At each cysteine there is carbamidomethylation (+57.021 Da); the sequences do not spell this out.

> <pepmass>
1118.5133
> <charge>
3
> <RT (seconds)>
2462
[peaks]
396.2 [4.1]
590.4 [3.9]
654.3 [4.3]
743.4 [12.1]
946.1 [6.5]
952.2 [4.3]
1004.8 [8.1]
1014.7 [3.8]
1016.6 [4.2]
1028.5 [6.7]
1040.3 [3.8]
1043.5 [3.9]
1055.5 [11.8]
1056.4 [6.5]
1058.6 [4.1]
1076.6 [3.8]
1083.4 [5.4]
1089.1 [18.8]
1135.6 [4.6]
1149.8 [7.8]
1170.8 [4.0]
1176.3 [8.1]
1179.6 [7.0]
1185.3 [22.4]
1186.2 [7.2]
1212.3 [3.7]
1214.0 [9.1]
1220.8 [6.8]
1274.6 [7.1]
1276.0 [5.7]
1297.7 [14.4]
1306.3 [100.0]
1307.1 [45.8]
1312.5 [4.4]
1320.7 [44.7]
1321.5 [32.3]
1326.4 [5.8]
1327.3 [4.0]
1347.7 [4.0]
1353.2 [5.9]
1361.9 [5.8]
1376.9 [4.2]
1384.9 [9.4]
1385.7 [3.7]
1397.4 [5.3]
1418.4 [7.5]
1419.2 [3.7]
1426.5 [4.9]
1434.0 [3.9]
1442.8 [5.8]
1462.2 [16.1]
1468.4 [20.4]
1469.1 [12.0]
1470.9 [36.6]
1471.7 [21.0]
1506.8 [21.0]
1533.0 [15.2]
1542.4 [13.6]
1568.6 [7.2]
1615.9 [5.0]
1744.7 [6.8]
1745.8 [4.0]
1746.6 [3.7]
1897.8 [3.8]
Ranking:
* ATVAAGDQPADAEM[Oxidation]RDEPKNDVAGGQPQVEAEA (confidence 0.90)
Molecular formula: C136H217N41O56S
From protein: Peptidyl-prolyl cis-trans isomerase FKBP4 (FKBP4, Q9TRY0)
Neutral mass: 3352.518 Da
Stretches of unproven order: A1-A4, G6-D7, P9-E17, P18-V22, G25-Q26, P27-V29, A31-A33
Identified fragments: 396.2: b5-H2O | 743.4: y7 | 1004.8: y29+++ | 1055.5: y31-H2O+++ or y31-NH3+++ | 1089.1: b32+++ or y32-H2O+++ | 1149.8: b22++ | 1176.3: b23-H2O++ | 1185.3: b23++ | 1214.0: b24++ | 1306.3: b26++ | 1320.7: y25++ | 1384.9: y26++ | 1468.4: b29++ | 1470.9: y28++ | 1533.0: b30++ | 1744.7: b17 | 1745.8: b17 isotope

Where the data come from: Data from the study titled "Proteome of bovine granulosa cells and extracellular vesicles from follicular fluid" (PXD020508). The sample was taken from Bos taurus. The sample: material: granulosa cells; setting: small antral follicles 3-6 mm; extract: SDS-PAGE 10 bands, in-gel trypsin digest. The proteins underwent trypsin digestion. Instrument of acquisition: LTQ Orbitrap Velos. Fragment tolerance: 0.5 m/z.